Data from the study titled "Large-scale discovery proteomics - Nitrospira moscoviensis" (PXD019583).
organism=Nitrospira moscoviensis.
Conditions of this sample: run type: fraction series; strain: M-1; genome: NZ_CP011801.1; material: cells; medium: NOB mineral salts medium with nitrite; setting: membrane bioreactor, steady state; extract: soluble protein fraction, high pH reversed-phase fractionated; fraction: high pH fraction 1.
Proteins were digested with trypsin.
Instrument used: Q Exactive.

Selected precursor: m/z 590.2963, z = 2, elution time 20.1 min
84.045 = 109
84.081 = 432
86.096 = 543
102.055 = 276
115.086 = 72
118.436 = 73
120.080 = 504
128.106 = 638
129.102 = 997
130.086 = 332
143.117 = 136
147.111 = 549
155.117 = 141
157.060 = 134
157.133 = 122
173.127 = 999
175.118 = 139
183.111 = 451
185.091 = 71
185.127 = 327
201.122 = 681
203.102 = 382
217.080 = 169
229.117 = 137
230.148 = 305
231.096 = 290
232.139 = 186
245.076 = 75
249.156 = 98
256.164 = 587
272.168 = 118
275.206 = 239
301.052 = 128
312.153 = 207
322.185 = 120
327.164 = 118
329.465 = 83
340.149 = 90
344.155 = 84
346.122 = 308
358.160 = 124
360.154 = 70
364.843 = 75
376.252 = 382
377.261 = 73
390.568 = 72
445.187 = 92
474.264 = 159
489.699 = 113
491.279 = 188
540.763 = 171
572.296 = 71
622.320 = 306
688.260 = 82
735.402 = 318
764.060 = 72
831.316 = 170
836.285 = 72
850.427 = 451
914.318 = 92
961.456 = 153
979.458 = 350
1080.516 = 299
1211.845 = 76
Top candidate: VTEDLMDTKK
Est. probability: 0.99
Molecular formula: C49H86N12O19S | Calculated mass: 1178.5853 Da | Precursor mass error: -6.1 ppm | Taxon: Nitrospira moscoviensis | Neutral mass: 1178.578 Da | Stretches of unproven order: none
Fragment assignments: 84.045 is imm E-18, 84.081 is imm K-17, 86.096 is imm L/I, 102.055 is imm E, 129.102 is y1-18, 130.086 is y1-17, 147.111 is y1, 173.127 is a2, 183.111 is b2-18, 201.122 is b2, 203.102 is int(TE-28), 217.080 is int(DT), 229.117 is int(DL), 230.148 is int(TK), 231.096 is int(TE), 245.076 is int(ED), 275.206 is y2, 312.153 is b3-18, 340.149 is int(EDL-18), 346.122 is int(TED), 358.160 is int(EDL), 360.154 is int(DLM), 376.252 is y3, 445.187 is b4, 491.279 is y4, 540.763 is y9^2+, 622.320 is y5, 735.402 is y6, 850.427 is y7, 961.456 is y8-18, 1080.516 is y9